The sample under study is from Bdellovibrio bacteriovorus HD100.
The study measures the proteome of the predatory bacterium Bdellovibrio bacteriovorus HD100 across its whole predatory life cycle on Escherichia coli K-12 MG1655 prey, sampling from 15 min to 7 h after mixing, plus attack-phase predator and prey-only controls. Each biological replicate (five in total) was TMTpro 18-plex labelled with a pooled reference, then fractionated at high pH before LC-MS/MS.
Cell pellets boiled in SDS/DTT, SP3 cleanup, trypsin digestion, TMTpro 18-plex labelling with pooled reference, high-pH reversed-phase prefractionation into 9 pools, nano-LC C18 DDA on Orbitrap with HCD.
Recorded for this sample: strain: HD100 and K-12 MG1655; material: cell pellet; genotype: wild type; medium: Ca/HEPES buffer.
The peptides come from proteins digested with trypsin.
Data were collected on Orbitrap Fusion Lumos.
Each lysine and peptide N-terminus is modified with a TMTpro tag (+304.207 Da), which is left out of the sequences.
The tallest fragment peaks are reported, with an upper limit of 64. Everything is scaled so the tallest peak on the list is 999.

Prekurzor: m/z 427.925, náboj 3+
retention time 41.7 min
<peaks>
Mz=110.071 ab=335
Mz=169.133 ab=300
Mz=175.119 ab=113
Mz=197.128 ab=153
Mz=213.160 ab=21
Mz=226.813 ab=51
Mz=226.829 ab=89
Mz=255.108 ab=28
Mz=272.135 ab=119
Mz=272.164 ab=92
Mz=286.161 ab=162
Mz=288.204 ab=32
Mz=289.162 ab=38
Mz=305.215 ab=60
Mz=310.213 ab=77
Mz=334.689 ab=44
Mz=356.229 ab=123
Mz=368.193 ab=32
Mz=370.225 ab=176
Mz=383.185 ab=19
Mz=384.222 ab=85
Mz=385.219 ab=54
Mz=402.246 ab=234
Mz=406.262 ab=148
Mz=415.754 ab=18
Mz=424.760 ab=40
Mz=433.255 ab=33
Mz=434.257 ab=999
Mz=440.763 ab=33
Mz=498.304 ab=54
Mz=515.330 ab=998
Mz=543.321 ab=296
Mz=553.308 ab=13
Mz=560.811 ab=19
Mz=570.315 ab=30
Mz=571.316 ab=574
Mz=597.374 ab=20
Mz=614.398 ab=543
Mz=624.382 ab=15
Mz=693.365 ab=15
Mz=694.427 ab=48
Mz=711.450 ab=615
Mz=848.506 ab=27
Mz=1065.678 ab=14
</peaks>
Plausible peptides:
1. EHPVLLNR - 99%
Chemical formula: C51[13C]7H97N15[15N]2O15
Monoisotopic mass: 1280.7526 Da
Intensity explained: 91%
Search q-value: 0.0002
Source protein: DNA-directed RNA polymerase subunit beta' (rpoC, Q6MJ10)
Organism: Bdellovibrio bacteriovorus
Measured neutral mass: 1280.753 Da
Ions assigned: 175.119 y1, 289.162 y2, 402.246 y3, 515.330 y4, 614.398 y5, 711.450 y6, 356.229 y6 2+, 848.506 y7, 424.760 y7 2+, 434.257 b1, 571.316 b2, 286.161 b2 2+, 334.689 b3 2+, 384.222 b4 2+, 440.763 b5 2+, 272.135 y2-NH3, 385.219 y3-NH3, 498.304 y4-NH3, 597.374 y5-NH3, 694.427 y6-NH3, 553.308 b2-H2O, 406.262 a1, 543.321 a2, 169.133 int. PV-CO, 197.128 int. PV, 213.160 int. VL, 310.213 int. PVL, 110.071 H immonium, 305.215 cleaved tag